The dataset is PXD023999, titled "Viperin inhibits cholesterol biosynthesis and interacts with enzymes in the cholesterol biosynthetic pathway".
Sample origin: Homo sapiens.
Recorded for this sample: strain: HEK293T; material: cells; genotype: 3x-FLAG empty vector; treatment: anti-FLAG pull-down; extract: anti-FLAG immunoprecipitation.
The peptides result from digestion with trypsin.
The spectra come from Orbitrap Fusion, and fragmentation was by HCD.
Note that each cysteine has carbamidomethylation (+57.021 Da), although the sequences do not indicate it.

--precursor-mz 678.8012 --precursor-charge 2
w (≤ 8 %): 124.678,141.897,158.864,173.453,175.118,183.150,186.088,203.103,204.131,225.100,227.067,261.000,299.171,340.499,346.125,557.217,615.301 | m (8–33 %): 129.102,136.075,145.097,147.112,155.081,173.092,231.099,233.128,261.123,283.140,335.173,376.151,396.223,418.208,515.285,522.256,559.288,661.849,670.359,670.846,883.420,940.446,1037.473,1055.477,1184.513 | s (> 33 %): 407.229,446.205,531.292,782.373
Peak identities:
147.112	y1
407.229	y3
522.256	y4
782.373	y6
883.420	y7
940.446	y8
1055.477	y9
1184.513	y10
173.092	b2
129.102	y1-H2O
155.081	b2-H2O
557.217	b6-H2O
145.097	a2
203.103	internal-TE-CO
231.099	internal-TE
233.128	internal-PY-CO
261.123	internal-PY
346.125	internal-TED
376.151	internal-PYD
136.075	imm. Y
Shortlist:
1. ATEDGTPYDPYK [near certain, 99%]
PTMs: none
Formula: C60H85N13O23
Precursor error: -0.2 ppm
Share of listed intensity explained: 55%
Bonds covered: 8 of 11
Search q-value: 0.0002
Source protein: Oxysterol-binding protein 1 (OSBP, P22059)
Species: Homo sapiens
Residues the ladder does not order: A1-T2, P7-Y8, P10-Y11